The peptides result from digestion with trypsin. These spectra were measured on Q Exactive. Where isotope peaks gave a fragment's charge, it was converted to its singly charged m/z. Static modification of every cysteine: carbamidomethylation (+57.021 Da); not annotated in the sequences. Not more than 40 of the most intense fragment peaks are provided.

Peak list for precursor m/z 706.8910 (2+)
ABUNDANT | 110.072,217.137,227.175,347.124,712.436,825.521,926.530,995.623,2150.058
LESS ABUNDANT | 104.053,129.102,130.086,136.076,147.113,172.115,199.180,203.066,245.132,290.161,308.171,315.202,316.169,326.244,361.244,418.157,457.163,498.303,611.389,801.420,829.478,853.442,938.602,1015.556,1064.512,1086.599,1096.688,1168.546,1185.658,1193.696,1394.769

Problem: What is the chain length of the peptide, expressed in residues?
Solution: 13 residues long.

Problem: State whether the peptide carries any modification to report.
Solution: No reportable modification.

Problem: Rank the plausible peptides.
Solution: DSNTGLLTLHTLK, near certain

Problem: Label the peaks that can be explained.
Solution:
147.113 → y1
361.244 → y3
498.303 → y4
611.389 → y5
712.436 → y6
825.521 → y7
938.602 → y8
995.623 → y9
203.066 → b2
418.157 → b4
129.102 → y1-H2O
130.086 → y1-NH3
1193.696 → y11-NH3
457.163 → b5-H2O
110.072 → immonium H